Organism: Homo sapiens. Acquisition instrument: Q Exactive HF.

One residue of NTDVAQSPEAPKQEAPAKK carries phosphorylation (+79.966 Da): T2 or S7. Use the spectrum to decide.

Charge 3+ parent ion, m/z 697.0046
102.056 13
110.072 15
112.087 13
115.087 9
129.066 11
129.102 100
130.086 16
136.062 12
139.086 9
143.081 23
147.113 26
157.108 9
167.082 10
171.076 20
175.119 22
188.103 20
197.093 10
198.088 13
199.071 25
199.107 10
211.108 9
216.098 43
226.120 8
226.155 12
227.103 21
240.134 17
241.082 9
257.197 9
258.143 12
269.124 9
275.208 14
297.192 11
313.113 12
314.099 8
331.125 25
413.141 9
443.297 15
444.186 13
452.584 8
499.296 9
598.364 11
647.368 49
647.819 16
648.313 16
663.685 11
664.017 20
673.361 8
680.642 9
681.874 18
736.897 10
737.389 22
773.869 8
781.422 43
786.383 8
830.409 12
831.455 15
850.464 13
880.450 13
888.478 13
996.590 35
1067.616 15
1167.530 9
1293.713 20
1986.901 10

The modification must be on S7, not on T2, to fit b2 at 216.098, b3 at 331.125 and y15²⁺ at 830.409. The modification is located at S7, i.e. NTDVAQS(+79.97)PEAPKQEAPAKK.

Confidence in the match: 99%
Peaks accounted for: immonium E at 102.056, y1-H2O at 129.102, y1-NH3 at 130.086, y1 at 147.113, a2 at 188.103, b2-H2O at 198.088, b2-NH3 at 199.071, internal-PE-CO at 199.107, b2 at 216.098, internal-PK at 226.155, internal-PE at 227.103, internal-APA at 240.134, y2-H2O at 257.197, y2 at 275.208, internal-APK at 297.192, b3-H2O at 313.113, b3-NH3 at 314.099, b3 at 331.125, y4 at 443.297, y12²⁺ at 647.368, y13-H3PO4²⁺ at 681.874, y15-H3PO4²⁺ at 781.422, y14-NH3²⁺ at 786.383, y15²⁺ at 830.409, y9 at 996.590, y10 at 1067.616, y12 at 1293.713